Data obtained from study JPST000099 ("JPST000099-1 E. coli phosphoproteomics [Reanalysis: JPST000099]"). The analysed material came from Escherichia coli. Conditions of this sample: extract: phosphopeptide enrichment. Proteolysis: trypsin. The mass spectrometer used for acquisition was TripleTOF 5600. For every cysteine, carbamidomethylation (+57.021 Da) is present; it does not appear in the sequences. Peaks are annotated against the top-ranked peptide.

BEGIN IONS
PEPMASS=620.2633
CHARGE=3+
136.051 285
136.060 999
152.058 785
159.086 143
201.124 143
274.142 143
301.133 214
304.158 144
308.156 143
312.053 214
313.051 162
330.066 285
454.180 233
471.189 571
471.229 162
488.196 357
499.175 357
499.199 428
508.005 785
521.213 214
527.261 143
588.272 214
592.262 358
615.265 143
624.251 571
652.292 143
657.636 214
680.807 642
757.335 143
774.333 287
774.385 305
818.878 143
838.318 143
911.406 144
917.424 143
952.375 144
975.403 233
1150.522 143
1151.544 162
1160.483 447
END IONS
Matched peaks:
975.403 → y9
488.196 → y9(2+)
1160.483 → y11
624.251 → y12(2+)
680.807 → y13(2+)
499.199 → b4
911.406 → y9-CH4SO
592.262 → y12-CH4SO(2+)
615.265 → y12-H2O(2+)
Candidate: [Gln->pyro-Glu]-QSNWLSGQHGEEGGSM[Oxidation]R, fairly high, 90%
Mods: cyclisation to pyroglutamate on the N-terminus and oxidation on M16
Formula: C75H111N25O29S
Calculated monoisotopic mass: 1857.7700 Da
Error: -1.0 ppm
Species: Escherichia coli
Stretches of unproven order: Q1-W4, G7-Q8, H9-R17